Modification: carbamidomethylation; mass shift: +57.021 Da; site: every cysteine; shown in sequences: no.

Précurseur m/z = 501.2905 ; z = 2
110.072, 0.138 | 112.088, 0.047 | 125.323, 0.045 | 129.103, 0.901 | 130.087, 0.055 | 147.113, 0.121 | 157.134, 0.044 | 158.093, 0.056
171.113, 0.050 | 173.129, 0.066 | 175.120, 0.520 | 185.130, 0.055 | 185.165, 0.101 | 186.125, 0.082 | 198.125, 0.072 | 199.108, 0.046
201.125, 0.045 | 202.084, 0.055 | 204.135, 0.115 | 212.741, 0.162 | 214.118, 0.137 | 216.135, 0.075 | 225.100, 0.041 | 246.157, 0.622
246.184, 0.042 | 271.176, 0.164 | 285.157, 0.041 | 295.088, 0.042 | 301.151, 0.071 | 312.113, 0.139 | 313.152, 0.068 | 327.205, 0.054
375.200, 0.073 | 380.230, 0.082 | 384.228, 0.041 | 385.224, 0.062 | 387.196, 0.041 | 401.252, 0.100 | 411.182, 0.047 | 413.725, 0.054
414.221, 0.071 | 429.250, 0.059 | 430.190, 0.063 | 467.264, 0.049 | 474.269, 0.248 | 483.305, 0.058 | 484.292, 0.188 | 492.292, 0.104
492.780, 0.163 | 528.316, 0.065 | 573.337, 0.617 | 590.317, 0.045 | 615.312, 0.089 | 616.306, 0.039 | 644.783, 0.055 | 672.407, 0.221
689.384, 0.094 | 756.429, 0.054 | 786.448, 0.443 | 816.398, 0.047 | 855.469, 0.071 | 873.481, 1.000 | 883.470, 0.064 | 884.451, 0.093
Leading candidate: KSNVVVEAR - secure
PTMs: none
Elemental formula: C42H76N14O14
Precursor mass error: -0.1 ppm
Share of listed intensity explained: 58%
Bond coverage: 8 of 8
Protein: Choline transporter-like protein 2 (slc44a2, A0A8M2BD93)
Residues: 212-220
Explained peaks: imm(R-NH3) at 112.088, y1-NH3 at 158.093, y1 at 175.120, int NV-CO at 186.125, b2-H2O at 198.125, b2-NH3 at 199.108, int SN at 202.084, int NV at 214.118, b2 at 216.135, y2 at 246.157, int SNV at 301.151, b3-NH3 at 313.152, y3 at 375.200, a4 at 401.252, b4 at 429.250, y4 at 474.269, prec-H2O++ at 492.292, prec-NH3++ at 492.780, b5 at 528.316, y5 at 573.337, y6 at 672.407, b7 at 756.429, y7 at 786.448, y8-H2O at 855.469, y8 at 873.481

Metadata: The sample was taken from Danio rerio. Recorded for this sample: material: gastrointestinal tract. Digestion was done with trypsin. Tandem mass spectra were obtained on Q Exactive HF by means of HCD fragmentation.